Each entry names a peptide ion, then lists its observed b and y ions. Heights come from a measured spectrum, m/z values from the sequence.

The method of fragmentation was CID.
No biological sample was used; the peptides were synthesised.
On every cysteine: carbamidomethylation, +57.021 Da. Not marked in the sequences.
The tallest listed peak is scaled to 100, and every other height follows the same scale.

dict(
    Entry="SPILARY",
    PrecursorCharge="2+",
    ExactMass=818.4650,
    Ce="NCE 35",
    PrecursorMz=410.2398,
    peaks=[(182.08, 7, "y1"), (185.09, 19, "b2"), (298.18, 43, "b3"), (318.20, 36, "y5^2"), (319.70, 20, "b6^2"), (338.18, 9, "y2"), (366.72, 64, "y6^2"), (482.30, 4, "b5"), (522.30, 100, "y4"), (635.39, 61, "y5"), (638.40, 13, "b6"), (732.44, 1, "y6")]
)

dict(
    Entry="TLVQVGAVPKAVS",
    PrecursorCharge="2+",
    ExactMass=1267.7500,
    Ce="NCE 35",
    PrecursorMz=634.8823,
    peaks=[(205.12, 2, "y2"), (215.14, 4, "b2"), (314.21, 4, "b3"), (404.25, 1, "y4"), (414.25, 2, "y9^2"), (442.27, 8, "b4"), (478.28, 4, "y10^2"), (497.31, 4, "b10^2"), (501.30, 87, "y5"), (527.82, 10, "y11^2"), (532.83, 47, "b11^2"), (541.33, 28, "b5"), (582.36, 100, "b12^2"), (584.36, 2, "y12^2"), (598.36, 8, "b6"), (600.37, 18, "y6"), (669.39, 15, "b7"), (671.41, 11, "y7"), (728.43, 58, "y8"), (768.46, 70, "b8"), (827.50, 17, "y9"), (865.51, 1, "b9"), (955.56, 8, "y10"), (993.61, 6, "b10"), (1054.63, 6, "y11"), (1064.65, 16, "b11"), (1163.71, 2, "b12")]
)

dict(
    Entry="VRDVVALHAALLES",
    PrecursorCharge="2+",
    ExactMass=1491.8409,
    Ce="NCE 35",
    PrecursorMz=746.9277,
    peaks=[(371.20, 2, "b3"), (427.24, 1, "y8^2"), (445.76, 10, "b8^2"), (461.26, 1, "y4"), (470.27, 2, "b4"), (481.28, 24, "b9^2"), (516.80, 66, "b10^2"), (532.30, 2, "y5"), (569.34, 6, "b5"), (573.34, 85, "b11^2"), (603.33, 2, "y6"), (619.34, 1, "y12^2"), (629.89, 56, "b12^2"), (640.38, 7, "b6"), (694.41, 100, "b13^2"), (753.46, 10, "b7"), (853.48, 3, "y8"), (890.52, 12, "b8"), (924.51, 3, "y9"), (961.56, 9, "b9"), (1032.59, 7, "b10"), (1122.65, 1, "y11"), (1145.68, 4, "b11"), (1258.76, 1, "b12")]
)

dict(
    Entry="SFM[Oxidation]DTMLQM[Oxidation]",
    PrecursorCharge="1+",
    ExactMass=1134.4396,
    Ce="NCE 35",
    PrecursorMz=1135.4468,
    peaks=[(382.14, 2, "b3"), (407.20, 7, "y3"), (497.17, 4, "b4"), (538.24, 3, "y4"), (598.22, 4, "b5"), (639.28, 3, "y5"), (729.26, 28, "b6"), (754.31, 4, "y6"), (842.34, 78, "b7"), (901.35, 24, "y7"), (970.40, 100, "b8"), (1048.41, 3, "y8")]
)

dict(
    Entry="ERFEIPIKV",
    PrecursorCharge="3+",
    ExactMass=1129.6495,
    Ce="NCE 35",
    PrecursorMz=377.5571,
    peaks=[(118.09, 3, "y1"), (217.11, 5, "b3^2"), (228.66, 62, "y4^2"), (246.18, 15, "y2"), (285.20, 10, "y5^2"), (338.18, 40, "b5^2"), (349.73, 3, "y6^2"), (359.27, 10, "y3"), (386.70, 2, "b6^2"), (456.32, 100, "y4"), (507.29, 16, "b8^2"), (562.26, 19, "b4"), (569.40, 74, "y5"), (675.35, 13, "b5")]
)

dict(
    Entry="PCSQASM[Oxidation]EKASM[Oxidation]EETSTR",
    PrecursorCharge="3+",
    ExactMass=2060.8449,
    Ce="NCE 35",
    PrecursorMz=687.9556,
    peaks=[(258.09, 15, "b2"), (345.12, 4, "b3"), (363.20, 2, "y3"), (435.19, 4, "y7^2"), (464.25, 8, "y4"), (473.18, 4, "b4"), (478.70, 2, "y8^2"), (544.22, 9, "b5"), (553.73, 6, "b10^2"), (578.27, 6, "y10^2"), (593.29, 8, "y5"), (597.25, 2, "b11^2"), (631.25, 4, "b6"), (642.79, 6, "y11^2"), (670.77, 11, "b12^2"), (716.31, 4, "y12^2"), (722.33, 9, "y6"), (735.29, 2, "b13^2"), (759.82, 17, "y13^2"), (778.29, 2, "b7"), (795.34, 19, "y14^2"), (799.81, 4, "b14^2"), (850.33, 8, "b15^2"), (859.37, 9, "y15^2"), (869.37, 6, "y7"), (893.85, 9, "b16^2"), (902.89, 100, "y16^2"), (907.33, 6, "b8"), (956.40, 11, "y8"), (982.90, 30, "y17^2"), (1027.44, 13, "y9"), (1035.42, 2, "b9")]
)

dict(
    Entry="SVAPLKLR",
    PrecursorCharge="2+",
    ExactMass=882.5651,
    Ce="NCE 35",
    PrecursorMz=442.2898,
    peaks=[(175.12, 3, "y1"), (187.11, 28, "b2"), (258.14, 12, "b3"), (265.19, 1, "y4^2"), (288.20, 4, "y2"), (313.72, 64, "y5^2"), (349.24, 100, "y6^2"), (398.77, 4, "y7^2"), (416.30, 12, "y3"), (529.38, 9, "y4"), (626.43, 72, "y5"), (697.47, 41, "y6"), (709.46, 2, "b7")]
)

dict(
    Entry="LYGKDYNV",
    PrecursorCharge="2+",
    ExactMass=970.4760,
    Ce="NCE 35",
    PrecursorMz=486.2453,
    peaks=[(232.13, 2, "y2"), (277.15, 32, "b2"), (319.66, 1, "y5^2"), (334.18, 2, "b3"), (370.68, 4, "b6^2"), (395.19, 3, "y3"), (427.71, 34, "b7^2"), (429.70, 7, "y7^2"), (462.27, 3, "b4"), (577.30, 4, "b5"), (638.31, 3, "y5"), (695.34, 100, "y6"), (740.36, 3, "b6"), (854.40, 8, "b7"), (858.40, 11, "y7")]
)

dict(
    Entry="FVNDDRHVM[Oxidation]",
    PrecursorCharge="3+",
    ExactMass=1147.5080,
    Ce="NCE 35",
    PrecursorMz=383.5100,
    peaks=[(166.05, 3, "y1"), (247.14, 10, "b2"), (265.12, 2, "y2"), (279.64, 3, "y4^2"), (337.16, 37, "y5^2"), (394.67, 1, "y6^2"), (442.70, 4, "b7^2"), (451.69, 100, "y7^2"), (476.21, 8, "b4"), (492.24, 4, "b8^2"), (501.23, 33, "y8^2")]
)

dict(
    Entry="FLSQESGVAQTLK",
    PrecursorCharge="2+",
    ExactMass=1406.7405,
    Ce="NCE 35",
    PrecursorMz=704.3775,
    peaks=[(260.20, 6, "y2"), (261.16, 18, "b2"), (330.21, 2, "y6^2"), (348.19, 10, "b3"), (361.24, 21, "y3"), (402.23, 2, "y8^2"), (466.76, 4, "y9^2"), (476.25, 8, "b4"), (489.30, 32, "y4"), (530.79, 10, "y10^2"), (560.34, 85, "y5"), (605.29, 33, "b5"), (630.84, 14, "y12^2"), (659.41, 26, "y6"), (692.33, 24, "b6"), (716.43, 45, "y7"), (749.35, 5, "b7"), (803.46, 100, "y8"), (848.41, 36, "b8"), (919.45, 23, "b9"), (932.50, 67, "y9"), (1047.51, 21, "b10"), (1060.56, 24, "y10"), (1147.60, 89, "y11"), (1148.56, 45, "b11"), (1260.68, 4, "y12"), (1261.64, 17, "b12")]
)

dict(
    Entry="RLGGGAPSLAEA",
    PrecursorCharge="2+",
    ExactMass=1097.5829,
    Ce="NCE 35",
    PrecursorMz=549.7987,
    peaks=[(219.10, 3, "y2"), (256.65, 1, "b6^2"), (290.13, 2, "y3"), (327.21, 2, "b3"), (405.24, 3, "b9^2"), (441.26, 18, "b5"), (505.27, 100, "b11^2"), (512.29, 12, "b6"), (587.30, 13, "y6"), (658.34, 7, "y7"), (696.38, 2, "b8"), (809.46, 10, "b9"), (880.50, 19, "b10")]
)

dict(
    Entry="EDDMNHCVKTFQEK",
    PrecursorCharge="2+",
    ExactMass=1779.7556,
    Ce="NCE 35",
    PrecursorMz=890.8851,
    peaks=[(276.16, 4, "y2"), (404.21, 7, "y3"), (551.28, 18, "y4"), (588.80, 11, "y9^2"), (645.82, 11, "y10^2"), (652.33, 39, "y5"), (711.34, 68, "y11^2"), (742.25, 21, "b6"), (753.31, 4, "b12^2"), (768.85, 100, "y12^2"), (780.43, 39, "y6"), (817.83, 43, "b13^2"), (826.36, 43, "y13^2"), (879.49, 14, "y7"), (902.28, 11, "b7"), (1001.35, 36, "b8"), (1039.52, 43, "y8"), (1129.44, 14, "b9"), (1176.58, 25, "y9"), (1290.63, 4, "y10"), (1377.56, 7, "b11"), (1505.61, 11, "b12")]
)